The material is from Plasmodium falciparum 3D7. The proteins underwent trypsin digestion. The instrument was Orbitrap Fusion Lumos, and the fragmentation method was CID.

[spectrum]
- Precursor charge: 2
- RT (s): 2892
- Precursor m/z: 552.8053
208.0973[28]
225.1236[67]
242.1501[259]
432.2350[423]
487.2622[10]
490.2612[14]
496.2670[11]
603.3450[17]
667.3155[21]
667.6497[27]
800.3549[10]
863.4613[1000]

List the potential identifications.
* LQPYIDSIR (confidence 99%)

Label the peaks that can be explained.
225.1236 = b(2)-NH3; 242.1501 = b(2); 432.2350 = y(7)++; 487.2622 = y(8)-H2O++; 490.2612 = y(4); 496.2670 = y(8)++; 603.3450 = y(5); 863.4613 = y(7)